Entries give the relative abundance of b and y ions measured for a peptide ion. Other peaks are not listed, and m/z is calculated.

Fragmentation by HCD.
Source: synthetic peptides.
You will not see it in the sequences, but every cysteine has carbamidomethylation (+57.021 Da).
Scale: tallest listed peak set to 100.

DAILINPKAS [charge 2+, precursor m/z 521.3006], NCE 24
106.05	7 <y1>
177.09	11 <y2>
187.07	28 <b2>
300.16	100 <b3>
305.18	5 <y3>
315.18	1 <y6^2>
371.73	5 <y7^2>
402.23	36 <y4>
413.24	54 <b4>
428.27	33 <y8^2>
433.26	1 <b8^2>
468.78	2 <b9^2>
516.28	54 <y5>
526.32	15 <b5>
629.36	79 <y6>
640.37	6 <b6>
742.45	93 <y7>
855.53	12 <y8>
865.51	2 <b8>
936.55	6 <b9>

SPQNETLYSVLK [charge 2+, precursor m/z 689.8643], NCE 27
147.11	19 <y1>
185.09	29 <b2>
260.20	26 <y2>
313.15	9 <b3>
359.27	7 <y3>
427.19	12 <b4>
446.30	29 <y4>
556.24	18 <b5>
597.82	17 <y10^2>
609.36	34 <y5>
646.35	100 <y11^2>
657.28	4 <b6>
722.44	22 <y6>
770.37	6 <b7>
823.49	48 <y7>
933.43	5 <b8>
952.53	30 <y8>
1020.46	3 <b9>
1066.58	63 <y9>
1119.53	3 <b10>
1194.64	31 <y10>
1232.62	2 <b11>

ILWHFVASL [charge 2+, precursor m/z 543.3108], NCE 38
110.07	45 <imm. H>
132.10	100 <y1>
219.13	96 <y2>
227.18	15 <b2>
290.17	3 <y3>
349.19	2 <b5^2>
413.25	5 <b3>
550.31	46 <b4>
673.37	5 <y6>
697.38	56 <b5>
796.45	26 <b6>
859.45	4 <y7>
867.49	10 <b7>
954.52	2 <b8>

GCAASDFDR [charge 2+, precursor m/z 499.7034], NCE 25
175.12	4 <y1>
218.06	42 <b2>
289.10	26 <b3>
290.15	1 <y2>
360.13	6 <b4>
437.21	8 <y3>
447.17	1 <b5>
471.19	8 <y8^2>
552.24	9 <y4>
639.27	43 <y5>
710.31	60 <y6>
781.35	100 <y7>

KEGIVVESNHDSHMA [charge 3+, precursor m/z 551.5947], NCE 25
221.10	36 <y2>
258.14	8 <b2>
349.14	10 <y6^2>
358.15	5 <y3>
428.25	5 <b4>
445.19	13 <y4>
449.68	21 <y8^2>
514.20	5 <y9^2>
527.32	8 <b5>
547.29	15 <b10^2>
560.21	13 <y5>
563.73	13 <y10^2>
604.80	18 <b11^2>
613.27	21 <y11^2>
626.39	5 <b6>
648.31	5 <b12^2>
669.81	5 <y12^2>
697.27	10 <y6>
698.32	67 <y13^2>
716.84	100 <b13^2>
755.43	10 <b7>
762.84	79 <y14^2>
811.32	3 <y7>
842.46	3 <b8>
898.35	8 <y8>
956.50	5 <b9>
1027.39	5 <y9>
1126.46	5 <y10>

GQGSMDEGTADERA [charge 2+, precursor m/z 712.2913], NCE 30
186.09	57 <b2>
243.11	19 <b3>
246.16	11 <y2>
330.14	8 <b4>
375.20	58 <y3>
490.23	20 <y4>
547.72	4 <y10^2>
561.26	28 <y5>
576.21	6 <b6>
619.75	5 <y12^2>
662.31	22 <y6>
683.78	3 <y13^2>
705.25	4 <b7>
719.33	100 <y7>
848.37	53 <y8>
963.40	89 <y9>
1049.38	5 <b11>
1094.44	50 <y10>
1181.47	25 <y11>
1238.50	96 <y12>